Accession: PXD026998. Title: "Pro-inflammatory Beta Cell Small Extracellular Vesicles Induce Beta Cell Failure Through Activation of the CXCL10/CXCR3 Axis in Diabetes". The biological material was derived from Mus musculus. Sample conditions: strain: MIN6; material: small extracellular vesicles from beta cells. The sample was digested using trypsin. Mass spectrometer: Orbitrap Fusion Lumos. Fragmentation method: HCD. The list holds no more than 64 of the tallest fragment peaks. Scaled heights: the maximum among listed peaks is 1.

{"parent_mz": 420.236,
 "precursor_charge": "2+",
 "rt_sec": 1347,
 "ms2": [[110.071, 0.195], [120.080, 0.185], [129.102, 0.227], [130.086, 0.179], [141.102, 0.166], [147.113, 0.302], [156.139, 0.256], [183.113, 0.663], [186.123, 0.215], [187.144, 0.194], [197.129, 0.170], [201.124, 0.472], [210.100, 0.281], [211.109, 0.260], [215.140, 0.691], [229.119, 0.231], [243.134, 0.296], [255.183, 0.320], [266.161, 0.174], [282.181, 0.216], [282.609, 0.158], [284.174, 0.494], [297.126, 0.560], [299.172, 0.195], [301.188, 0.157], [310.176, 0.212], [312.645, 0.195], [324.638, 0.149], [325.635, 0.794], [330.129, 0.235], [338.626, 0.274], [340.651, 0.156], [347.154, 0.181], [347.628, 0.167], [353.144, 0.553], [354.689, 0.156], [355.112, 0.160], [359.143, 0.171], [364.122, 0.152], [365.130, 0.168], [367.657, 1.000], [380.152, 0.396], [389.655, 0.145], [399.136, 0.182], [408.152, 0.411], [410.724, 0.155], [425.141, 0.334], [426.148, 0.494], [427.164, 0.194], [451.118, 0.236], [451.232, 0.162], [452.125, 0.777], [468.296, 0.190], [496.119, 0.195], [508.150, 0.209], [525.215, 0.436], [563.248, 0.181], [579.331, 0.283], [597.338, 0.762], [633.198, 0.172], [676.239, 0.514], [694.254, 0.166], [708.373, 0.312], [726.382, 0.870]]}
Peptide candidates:
1. LEEALHK | very strong
Formula: C37H62N10O12 | Calculated monoisotopic mass: 838.4549 Da | Intensity explained: 29% | Species: Mus musculus
What each peak is:
726.382 → y6
597.338 → y5
215.140 → a2
284.174 → y2
708.373 → y6-H2O
147.113 → y1
243.134 → b2
579.331 → y5-H2O
330.129 → int. EEA
129.102 → y1-H2O
299.172 → y5^2+
110.071 → imm(H)
468.296 → y4
130.086 → y1-NH3
266.161 → y2-H2O
451.232 → int. EALH
354.689 → y6-H2O^2+